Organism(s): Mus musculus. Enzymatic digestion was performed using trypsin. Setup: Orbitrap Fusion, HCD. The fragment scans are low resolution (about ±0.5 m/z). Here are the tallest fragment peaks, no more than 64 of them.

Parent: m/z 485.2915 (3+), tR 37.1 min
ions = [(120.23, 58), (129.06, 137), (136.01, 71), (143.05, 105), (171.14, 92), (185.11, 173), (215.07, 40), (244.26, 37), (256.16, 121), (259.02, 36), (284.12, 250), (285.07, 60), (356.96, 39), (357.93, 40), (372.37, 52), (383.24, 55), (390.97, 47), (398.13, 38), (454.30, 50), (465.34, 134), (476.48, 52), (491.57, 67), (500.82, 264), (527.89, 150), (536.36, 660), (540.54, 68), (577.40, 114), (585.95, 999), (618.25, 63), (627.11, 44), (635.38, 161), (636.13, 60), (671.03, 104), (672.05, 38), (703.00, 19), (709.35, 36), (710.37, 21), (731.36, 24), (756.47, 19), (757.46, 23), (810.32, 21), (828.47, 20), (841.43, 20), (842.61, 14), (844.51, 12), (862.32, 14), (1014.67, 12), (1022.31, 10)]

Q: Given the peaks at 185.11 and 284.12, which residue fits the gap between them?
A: For a gap of 99.01, the match is valine (V), with residue mass 99.07.

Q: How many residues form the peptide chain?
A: 15 residues in total.

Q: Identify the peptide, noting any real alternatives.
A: [Acetyl]-AAVVAATALKGRGAR
ID confidence: very high, 99%

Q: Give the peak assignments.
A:
185.11  b(2)
256.16  a(3)
284.12  b(3)
383.24  b(4)
454.30  b(5)
465.34  y(9)(2+)
500.82  y(10)(2+)
536.36  y(11)(2+)
585.95  y(12)(2+)
635.38  y(13)(2+)
671.03  y(14)(2+)
757.46  y(7)
810.32  b(9)
828.47  y(8)

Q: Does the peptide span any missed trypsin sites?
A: 2 altogether: after K10 and R12.

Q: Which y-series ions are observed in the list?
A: y7, y8, y9, y10, y11, y12, y13 and y14.